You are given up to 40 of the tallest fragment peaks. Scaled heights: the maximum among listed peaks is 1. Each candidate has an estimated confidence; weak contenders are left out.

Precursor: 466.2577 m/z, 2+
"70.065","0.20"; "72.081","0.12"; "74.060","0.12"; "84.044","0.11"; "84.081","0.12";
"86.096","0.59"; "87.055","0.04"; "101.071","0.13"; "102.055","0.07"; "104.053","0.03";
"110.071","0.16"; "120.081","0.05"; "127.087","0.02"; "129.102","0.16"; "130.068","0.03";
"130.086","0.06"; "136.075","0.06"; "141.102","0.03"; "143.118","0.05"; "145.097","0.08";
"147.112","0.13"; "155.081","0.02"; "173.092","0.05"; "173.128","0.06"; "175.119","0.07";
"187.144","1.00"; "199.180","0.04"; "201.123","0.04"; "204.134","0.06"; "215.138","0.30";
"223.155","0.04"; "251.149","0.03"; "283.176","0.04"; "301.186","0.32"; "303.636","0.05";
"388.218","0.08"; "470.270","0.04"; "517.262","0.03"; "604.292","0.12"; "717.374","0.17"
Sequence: TLLSESPGK (99%)
Monoisotopic mass: 930.5022 Da | Precursor mass error: -1.5 ppm | Share of listed intensity explained: 78% | Backbone bonds with an ion: 7 of 8 | Protein: Endoribonuclease Dicer (DICER1, Q9UPY3) | Organism: Homo sapiens | Neutral mass: 930.501 Da | Stretches of unproven order: T1-L2
Labelled peaks: 70.065 is imm. P, 74.060 is a1, 84.044 is imm. E-H2O, 84.081 is imm. K-NH3, 86.096 is imm. L/I, 102.055 is imm. E, 127.087 is internal-PG-CO, 129.102 is y1-H2O, 130.086 is y1-NH3, 147.112 is y1, 155.081 is internal-PG, 173.128 is internal-LS-CO, 187.144 is a2, 201.123 is internal-LS, 204.134 is y2, 215.138 is b2, 283.176 is y3-H2O, 301.186 is y3, 388.218 is y4, 517.262 is y5, 604.292 is y6, 717.374 is y7

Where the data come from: The study covers Caenorhabditis elegans and Homo sapiens. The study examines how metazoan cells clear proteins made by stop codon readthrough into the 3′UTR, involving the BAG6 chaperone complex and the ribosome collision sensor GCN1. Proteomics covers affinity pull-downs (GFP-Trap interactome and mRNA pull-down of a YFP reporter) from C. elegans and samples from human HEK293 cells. Peptides were generated by digestion with trypsin. The spectra come from Q Exactive HF, and fragmentation was by HCD.